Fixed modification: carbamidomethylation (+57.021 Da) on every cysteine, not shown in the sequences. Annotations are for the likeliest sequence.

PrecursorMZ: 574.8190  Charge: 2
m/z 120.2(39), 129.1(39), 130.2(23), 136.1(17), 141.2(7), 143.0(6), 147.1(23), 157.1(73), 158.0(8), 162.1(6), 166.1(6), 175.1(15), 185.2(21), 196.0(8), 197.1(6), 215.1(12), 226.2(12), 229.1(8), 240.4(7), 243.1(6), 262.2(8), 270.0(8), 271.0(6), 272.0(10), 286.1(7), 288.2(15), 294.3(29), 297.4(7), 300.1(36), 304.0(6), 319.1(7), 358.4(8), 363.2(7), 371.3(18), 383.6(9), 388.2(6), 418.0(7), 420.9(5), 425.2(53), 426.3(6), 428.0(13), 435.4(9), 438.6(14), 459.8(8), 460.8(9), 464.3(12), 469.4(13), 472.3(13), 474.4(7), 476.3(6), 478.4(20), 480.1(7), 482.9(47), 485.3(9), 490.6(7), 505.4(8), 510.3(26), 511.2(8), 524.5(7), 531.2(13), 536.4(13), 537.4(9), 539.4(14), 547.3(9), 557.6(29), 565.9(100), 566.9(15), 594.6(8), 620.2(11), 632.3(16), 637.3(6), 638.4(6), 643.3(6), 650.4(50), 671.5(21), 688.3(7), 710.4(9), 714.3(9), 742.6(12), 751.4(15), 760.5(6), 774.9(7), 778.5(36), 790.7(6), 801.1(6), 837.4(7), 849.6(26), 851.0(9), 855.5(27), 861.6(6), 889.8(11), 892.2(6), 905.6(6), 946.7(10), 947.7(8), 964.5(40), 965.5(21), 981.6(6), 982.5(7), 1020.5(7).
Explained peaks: immonium F at 120.2, y1-H2O at 129.1, y1 at 147.1, a2 at 157.1, b2 at 185.2, y2 at 294.3, b3 at 300.1, b4 at 371.3, y8^2 at 425.2, y4 at 478.4, y9^2 at 482.9, b6-NH3 or y10^2 at 539.4, precursor-H2O^2 at 565.9, y6 at 650.4, b7 at 671.5, y7-H2O at 760.5, y7 at 778.5, b9-H2O at 837.4, y8 at 849.6, b9 at 855.5, y9 at 964.5, y9 M+1 at 965.5
First choice: ALDAKGDLAFK
Probability correct: 0.99
Modified residues: none; Error: -0.2 ppm; Explained intensity: 51%; Bonds covered: 7 of 10; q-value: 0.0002; From protein: Trigger factor (tig, A9W5F4); Residues: 106-116; Species: Methylorubrum extorquens; Stretches of unproven order: A1-L2, G6-D7, L8-A9

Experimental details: Origin (species): Methylorubrum extorquens PA1. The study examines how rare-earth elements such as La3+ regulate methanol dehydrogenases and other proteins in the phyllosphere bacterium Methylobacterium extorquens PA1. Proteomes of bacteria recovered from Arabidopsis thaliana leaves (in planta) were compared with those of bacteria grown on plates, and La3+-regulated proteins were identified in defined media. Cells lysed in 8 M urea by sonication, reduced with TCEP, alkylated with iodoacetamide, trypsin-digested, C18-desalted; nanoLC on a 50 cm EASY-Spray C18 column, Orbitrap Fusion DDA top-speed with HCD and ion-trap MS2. The peptides result from digestion with trypsin. The fragmentation method was HCD, and the measurements were made on Orbitrap Fusion. Fragments were measured at unit resolution, so match them within 0.5 m/z.